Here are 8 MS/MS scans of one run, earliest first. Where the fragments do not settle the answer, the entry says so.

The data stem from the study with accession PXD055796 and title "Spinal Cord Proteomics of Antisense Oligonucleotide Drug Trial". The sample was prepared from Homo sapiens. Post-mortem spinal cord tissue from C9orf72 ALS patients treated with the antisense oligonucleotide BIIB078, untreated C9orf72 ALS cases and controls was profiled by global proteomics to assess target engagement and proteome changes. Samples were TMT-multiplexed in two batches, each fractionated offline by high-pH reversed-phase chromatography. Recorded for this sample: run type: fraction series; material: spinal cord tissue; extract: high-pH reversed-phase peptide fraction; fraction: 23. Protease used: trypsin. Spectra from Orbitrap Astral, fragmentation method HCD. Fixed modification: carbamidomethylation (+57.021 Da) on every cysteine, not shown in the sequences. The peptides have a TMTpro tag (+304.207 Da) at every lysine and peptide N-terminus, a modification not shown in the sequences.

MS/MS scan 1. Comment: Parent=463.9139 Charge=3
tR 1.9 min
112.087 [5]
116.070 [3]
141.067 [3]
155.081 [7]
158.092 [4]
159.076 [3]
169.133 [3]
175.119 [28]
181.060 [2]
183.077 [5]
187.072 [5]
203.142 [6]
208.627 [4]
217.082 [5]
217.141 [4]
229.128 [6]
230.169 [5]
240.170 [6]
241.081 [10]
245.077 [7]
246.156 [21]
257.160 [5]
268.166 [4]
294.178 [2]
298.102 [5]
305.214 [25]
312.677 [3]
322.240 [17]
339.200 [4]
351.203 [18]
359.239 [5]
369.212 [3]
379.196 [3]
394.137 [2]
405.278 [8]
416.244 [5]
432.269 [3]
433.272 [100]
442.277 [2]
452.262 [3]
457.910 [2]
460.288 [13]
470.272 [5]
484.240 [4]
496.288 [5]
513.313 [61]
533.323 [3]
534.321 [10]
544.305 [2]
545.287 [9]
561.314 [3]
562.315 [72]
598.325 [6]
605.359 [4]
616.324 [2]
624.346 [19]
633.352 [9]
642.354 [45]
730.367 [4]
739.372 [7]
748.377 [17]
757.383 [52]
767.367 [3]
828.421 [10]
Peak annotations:
433.272,b1
562.315,b2
513.313,y5
757.383,y7
642.354,y6
175.119,y1
305.214,intact tag
246.156,y2
624.346,y6-H2O
748.377,b4
534.321,a2
828.421,y8
633.352,b3
545.287,b2-NH3
405.278,a1
739.372,y7-H2O
155.081,int. AT[Dehydrated]
245.077,int. DE
229.128,y2-NH3
359.239,y3
187.072,int. AD
217.082,int. DE-CO
496.288,y5-NH3
112.087,immonium R-NH3
257.160,y5^2
605.359,a3
158.092,y1-NH3
268.166,int. AT[Dehydrated]L
730.367,b4-H2O
339.200,int. AT[Dehydrated]LA
379.196,y7^2
312.677,y6-H2O^2
159.076,int. AD-CO
544.305,b2-H2O
442.277,y4
616.324,b3-NH3
457.910,precursor-H2O^3
Likeliest peptide: QEADEAT[Dehydrated]LAR - likely

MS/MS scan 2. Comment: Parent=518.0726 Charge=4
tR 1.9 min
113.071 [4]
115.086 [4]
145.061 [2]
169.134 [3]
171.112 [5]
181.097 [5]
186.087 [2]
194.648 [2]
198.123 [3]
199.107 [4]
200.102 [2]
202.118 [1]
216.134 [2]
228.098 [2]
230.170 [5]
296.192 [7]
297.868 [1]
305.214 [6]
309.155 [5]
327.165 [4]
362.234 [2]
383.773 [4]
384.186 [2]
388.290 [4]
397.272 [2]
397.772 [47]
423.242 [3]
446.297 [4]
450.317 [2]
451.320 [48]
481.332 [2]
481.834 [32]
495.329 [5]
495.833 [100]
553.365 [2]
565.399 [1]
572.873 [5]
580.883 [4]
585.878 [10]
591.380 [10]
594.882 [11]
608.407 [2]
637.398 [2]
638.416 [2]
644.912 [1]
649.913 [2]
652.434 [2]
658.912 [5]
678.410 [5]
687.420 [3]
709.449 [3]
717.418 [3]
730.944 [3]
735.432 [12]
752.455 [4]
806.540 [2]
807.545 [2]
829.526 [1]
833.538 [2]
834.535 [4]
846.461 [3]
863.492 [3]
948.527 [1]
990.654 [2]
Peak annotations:
495.833,b4^2
451.320,y1
397.772,b2^2
594.882,b6^2
585.878,b6-H2O^2
305.214,intact tag
181.097,int. PT-H2O
171.112,int. PT-CO
199.107,int. PT
446.297,b3^2
863.492,y5-NH3
145.061,int. GS
362.234,b1
990.654,b4
Likeliest peptide: GKPVPTQ[Deamidated]GSRK at M+1 - likely or GKPVPTQGSRK at M+2 - unlikely
Either deamidation, or the instrument picked a heavier isotope.

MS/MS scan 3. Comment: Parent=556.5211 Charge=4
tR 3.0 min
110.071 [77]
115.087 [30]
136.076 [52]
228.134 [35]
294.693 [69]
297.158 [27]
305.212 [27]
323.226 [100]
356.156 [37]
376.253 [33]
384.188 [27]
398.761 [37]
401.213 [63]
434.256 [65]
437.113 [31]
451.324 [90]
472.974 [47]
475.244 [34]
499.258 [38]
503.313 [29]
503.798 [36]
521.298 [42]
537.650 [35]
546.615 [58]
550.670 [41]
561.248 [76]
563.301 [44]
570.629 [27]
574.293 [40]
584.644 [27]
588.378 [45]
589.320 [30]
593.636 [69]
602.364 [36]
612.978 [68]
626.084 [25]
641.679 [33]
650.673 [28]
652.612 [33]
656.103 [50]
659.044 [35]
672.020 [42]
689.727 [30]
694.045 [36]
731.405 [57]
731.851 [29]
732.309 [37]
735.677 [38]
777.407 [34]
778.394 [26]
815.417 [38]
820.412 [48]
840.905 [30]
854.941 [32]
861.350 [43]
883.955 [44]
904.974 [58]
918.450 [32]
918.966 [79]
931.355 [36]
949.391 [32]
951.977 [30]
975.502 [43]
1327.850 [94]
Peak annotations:
561.248,y4
434.256,b1
401.213,y3
563.301,b2
861.350,y7
732.309,y6
931.355,y8-NH3
384.188,y3-NH3
305.212,intact tag
778.394,b5
Likeliest peptide: EESGARIN[Deamidated]ISEGNCPER - likely

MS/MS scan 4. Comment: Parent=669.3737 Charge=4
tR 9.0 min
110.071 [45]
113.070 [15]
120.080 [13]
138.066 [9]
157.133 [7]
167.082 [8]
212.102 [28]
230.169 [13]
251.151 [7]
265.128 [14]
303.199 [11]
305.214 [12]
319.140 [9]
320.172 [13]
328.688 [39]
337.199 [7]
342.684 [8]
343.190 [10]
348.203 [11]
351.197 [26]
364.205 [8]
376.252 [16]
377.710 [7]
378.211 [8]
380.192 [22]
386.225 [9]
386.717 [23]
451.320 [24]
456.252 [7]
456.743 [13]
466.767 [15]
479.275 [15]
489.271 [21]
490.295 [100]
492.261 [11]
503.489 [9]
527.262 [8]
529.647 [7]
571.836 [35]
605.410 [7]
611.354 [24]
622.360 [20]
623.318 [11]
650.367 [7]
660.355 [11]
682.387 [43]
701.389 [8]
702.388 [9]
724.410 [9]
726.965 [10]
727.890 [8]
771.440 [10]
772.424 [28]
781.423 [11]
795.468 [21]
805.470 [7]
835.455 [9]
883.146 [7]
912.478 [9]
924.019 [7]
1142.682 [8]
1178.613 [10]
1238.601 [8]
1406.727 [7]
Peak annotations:
490.295,b2
110.071,immonium H
682.387,y3
571.836,y7^2
772.424,b5
212.102,int. NP
611.354,y2
451.320,y1
795.468,y4
622.360,y8^2
376.252,b1
466.767,y5^2
120.080,immonium F
456.743,b6-NH3^2
305.214,intact tag
492.261,b7-NH3^2
348.203,int. PLH
781.423,y11^2
319.140,int. NGF
912.478,b6-NH3
724.410,y10^2
1142.682,y7
701.389,b4
456.252,b6-H2O^2
251.151,int. LH
Likeliest peptide: ANPNAR[Deamidated]ALNGFTPLHIACK - probable
Modified residues: citrullination on R6
Calculated monoisotopic mass: 2673.4670 Da
Precursor error: -0.5 ppm

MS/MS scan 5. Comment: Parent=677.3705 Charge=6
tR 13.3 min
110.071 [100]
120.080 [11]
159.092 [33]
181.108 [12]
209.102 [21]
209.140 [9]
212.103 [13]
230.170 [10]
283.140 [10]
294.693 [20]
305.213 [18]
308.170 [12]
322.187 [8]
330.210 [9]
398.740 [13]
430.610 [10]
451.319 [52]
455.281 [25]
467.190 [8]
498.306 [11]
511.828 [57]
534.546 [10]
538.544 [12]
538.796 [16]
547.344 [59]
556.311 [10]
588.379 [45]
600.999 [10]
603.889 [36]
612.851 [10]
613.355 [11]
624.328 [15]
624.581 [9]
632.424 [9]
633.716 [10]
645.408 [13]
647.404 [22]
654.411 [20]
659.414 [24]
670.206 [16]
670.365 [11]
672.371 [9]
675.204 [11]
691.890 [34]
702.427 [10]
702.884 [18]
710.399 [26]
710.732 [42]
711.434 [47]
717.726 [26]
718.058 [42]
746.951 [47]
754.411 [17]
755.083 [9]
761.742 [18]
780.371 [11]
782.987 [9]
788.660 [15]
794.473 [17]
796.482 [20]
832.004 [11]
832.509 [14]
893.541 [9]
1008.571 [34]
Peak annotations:
110.071,immonium H
547.344,b5^2
511.828,b4^2
451.319,y1
746.951,b9^2
711.434,b8^2
588.379,y2
718.058,b15^3 iso1
603.889,b6^2
691.890,y10^2
717.726,b15^3
455.281,y5^2
659.414,y3
209.102,int. AH
654.411,b7^2
294.693,y2^2
305.213,intact tag
832.509,b11^2 iso1
645.408,b7-H2O^2
398.740,y4^2
212.103,int. PN
181.108,int. AH-CO
308.170,int. VAH
832.004,b11^2
613.355,y8^2 iso1
283.140,int. PNA
633.716,b13^3
702.427,b8-H2O^2
556.311,y7^2
612.851,y8^2
330.210,y3^2
322.187,int. LHA
Likeliest peptide: KVADALTNAVAHVDDMPNALSALSDLHAHK, carrying a sodium ion in place of a proton (+21.982 Da) at an undetermined site - probable

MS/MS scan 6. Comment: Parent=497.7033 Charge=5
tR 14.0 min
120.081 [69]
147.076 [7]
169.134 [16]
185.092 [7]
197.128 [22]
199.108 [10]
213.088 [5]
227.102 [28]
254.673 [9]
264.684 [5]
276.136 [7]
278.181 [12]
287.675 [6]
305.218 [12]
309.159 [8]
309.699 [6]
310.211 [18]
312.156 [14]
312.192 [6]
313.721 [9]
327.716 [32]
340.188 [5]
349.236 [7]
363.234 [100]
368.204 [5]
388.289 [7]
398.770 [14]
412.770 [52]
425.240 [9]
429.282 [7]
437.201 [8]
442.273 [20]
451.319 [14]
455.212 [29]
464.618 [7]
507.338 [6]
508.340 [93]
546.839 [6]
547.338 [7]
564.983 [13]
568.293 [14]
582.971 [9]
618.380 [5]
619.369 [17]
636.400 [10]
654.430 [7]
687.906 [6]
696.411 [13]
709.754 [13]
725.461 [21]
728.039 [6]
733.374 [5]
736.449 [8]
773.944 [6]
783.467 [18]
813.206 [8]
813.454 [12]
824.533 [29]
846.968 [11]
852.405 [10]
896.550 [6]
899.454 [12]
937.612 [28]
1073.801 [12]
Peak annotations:
363.234,b4^2
508.340,y2
120.081,immonium F
412.770,b5^2
327.716,b3^2
824.533,b5
455.212,int. PEID
937.612,b6
227.102,int. PE
197.128,int. PV
725.461,b4
442.273,b1
783.467,y4
310.211,int. VLP
619.369,y3-NH3
169.134,int. PV-CO
451.319,y1
312.156,int. DPV
696.411,b10^2
278.181,b2^2
636.400,y3
199.108,int. PE-CO
425.240,int. IDPV
254.673,y2^2
276.136,int. FQ
654.430,b3
185.092,int. DP-CO
547.338,y7^2 iso1
773.944,y11^2
546.839,y7^2
896.550,y5
213.088,int. DP
340.188,int. LPE
Likeliest peptide: HIVAVLPEIDPVLFQGK at M+1 - confident
Modified residues: only the fixed ones
Calculated monoisotopic mass: 2482.4809 Da
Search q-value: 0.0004

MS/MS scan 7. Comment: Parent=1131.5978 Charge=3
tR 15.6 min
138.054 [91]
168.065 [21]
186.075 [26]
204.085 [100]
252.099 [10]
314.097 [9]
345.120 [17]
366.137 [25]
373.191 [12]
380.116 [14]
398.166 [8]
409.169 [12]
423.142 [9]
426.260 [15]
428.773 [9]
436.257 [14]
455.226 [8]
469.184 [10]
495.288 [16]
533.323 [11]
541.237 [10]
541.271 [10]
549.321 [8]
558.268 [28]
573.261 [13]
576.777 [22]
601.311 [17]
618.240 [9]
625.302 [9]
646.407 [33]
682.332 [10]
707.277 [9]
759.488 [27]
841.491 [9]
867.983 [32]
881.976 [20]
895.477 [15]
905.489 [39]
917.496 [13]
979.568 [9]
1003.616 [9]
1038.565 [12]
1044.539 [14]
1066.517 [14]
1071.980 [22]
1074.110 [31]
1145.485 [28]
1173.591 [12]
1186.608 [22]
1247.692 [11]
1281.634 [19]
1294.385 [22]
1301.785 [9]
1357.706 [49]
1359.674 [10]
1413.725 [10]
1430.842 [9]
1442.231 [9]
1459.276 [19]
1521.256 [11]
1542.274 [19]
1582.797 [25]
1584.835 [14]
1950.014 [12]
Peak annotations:
905.489,y7
646.407,b3
759.488,b4
1582.797,y14-CH4SO
576.777,y9^2
533.323,b2
682.332,y11^2
1003.616,b6
841.491,y7-CH4SO
625.302,y10^2
Likeliest peptide: DILLPFQGQLDSIPVSNPSCPM[Oxidation]IPLYR at M+2 - likely or DILLPFQGQLDSIPVSNPSCPMIP[Oxidation]LYR at M+2 - unlikely or DILLPFQGQLDSIPVSNPSCP[Oxidation]MIPLYR at M+2 - unlikely
These differ only in where the modification sits.

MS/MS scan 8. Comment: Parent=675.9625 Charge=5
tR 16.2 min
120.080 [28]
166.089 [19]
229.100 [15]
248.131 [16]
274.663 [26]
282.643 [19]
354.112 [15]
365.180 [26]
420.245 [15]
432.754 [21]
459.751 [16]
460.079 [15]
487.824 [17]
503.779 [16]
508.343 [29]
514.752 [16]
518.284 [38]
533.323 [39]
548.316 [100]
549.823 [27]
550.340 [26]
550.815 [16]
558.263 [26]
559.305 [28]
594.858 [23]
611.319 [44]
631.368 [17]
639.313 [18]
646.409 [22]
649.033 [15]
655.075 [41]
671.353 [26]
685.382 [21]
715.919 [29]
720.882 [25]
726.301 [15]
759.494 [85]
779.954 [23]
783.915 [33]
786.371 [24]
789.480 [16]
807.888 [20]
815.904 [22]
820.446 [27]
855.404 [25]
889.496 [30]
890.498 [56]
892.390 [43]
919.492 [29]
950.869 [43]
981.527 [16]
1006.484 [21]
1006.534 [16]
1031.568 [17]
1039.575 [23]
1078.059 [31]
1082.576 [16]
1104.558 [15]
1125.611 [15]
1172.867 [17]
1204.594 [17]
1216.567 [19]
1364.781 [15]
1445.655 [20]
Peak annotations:
548.316,y4
759.494,b4
890.498,y7 iso1
533.323,b2
889.496,y7
120.080,immonium F
558.263,int. PFQGQ
671.353,int. PFQGQL
274.663,y4^2
815.904,y14^2
646.409,b3
1216.567,y10-NH3
420.245,b1
Likeliest peptide: DILLPFQGQLDSIPVSNPSCPMIPLYR at M+1 - probable
Modified residues: only the fixed ones
Calculated monoisotopic mass: 3373.7739 Da
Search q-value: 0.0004